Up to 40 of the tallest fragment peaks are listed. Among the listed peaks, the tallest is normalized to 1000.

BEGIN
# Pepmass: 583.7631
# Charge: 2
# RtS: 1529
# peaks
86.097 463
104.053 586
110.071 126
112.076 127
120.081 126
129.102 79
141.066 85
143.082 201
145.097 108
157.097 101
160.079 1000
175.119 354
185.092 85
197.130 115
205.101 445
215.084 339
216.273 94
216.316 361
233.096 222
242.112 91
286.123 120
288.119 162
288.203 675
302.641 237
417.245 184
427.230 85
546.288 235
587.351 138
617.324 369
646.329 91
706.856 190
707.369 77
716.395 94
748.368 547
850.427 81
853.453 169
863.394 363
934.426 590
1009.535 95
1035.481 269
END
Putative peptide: MTADMAEELR
Estimated confidence: secure, 99%
Bonds covered: 9 of 9
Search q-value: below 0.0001
Source protein: Dehydrogenase:reductase SDR family (EmuJ_000410100, A0A068XWW4)
Position in protein: 275-284
Species: Echinococcus multilocularis
Observed mass: 1165.512 Da
Order not shown by the fragments: none
Peak annotations: y1 (175.12) | y2 (288.20) | y3 (417.25) | y4 (546.29) | y5 (617.32) | y6 (748.37) | y7 (863.39) | y8 (934.43) | y9 (1035.48) | b2 (233.10) | b2-H2O (215.08) | b3-H2O (286.12) | a2 (205.10) | int. TAD (288.12) | Imm-L/I (86.10) | Imm-M (104.05)

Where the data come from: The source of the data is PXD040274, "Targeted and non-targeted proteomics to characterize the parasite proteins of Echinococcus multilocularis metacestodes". Derived from Echinococcus multilocularis. Sample conditions: material: metacestode vesicle tissue; method: nanoLC C18, Q Exactive, data-dependent label-free. The proteins were cleaved with trypsin. The technique used to fragment the peptides was HCD.